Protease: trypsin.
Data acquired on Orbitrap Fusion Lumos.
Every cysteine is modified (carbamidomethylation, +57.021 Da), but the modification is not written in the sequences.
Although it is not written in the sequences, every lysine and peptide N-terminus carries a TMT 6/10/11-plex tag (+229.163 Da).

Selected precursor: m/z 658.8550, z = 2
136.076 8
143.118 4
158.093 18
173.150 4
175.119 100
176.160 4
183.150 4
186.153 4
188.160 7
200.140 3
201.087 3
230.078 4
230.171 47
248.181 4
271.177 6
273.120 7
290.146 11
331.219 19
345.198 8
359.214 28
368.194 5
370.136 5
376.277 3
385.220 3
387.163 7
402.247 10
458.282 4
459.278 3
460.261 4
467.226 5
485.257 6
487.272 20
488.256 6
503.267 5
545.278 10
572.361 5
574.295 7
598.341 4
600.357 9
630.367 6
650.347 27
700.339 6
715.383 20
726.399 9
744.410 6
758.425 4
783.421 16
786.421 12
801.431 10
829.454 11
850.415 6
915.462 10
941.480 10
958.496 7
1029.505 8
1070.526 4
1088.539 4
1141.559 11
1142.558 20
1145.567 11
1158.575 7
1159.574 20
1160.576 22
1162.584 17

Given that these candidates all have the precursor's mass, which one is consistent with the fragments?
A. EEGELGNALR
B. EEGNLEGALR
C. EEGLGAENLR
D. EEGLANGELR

(C)

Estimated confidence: 0.99
Ion assignments: 158.093: y1-NH3; 175.119: y1; 201.087: int(AE); 230.171: tag ion; 271.177: y2-NH3; 331.219: a1; 359.214: b1; 385.220: y3-NH3; 402.247: y3; 460.261: a2; 488.256: b2; 545.278: b3; 650.347: p-NH3²⁺; 715.383: b5; 758.425: a6; 786.421: b6; 829.454: y8; 915.462: b7; 958.496: y9; 1029.505: b8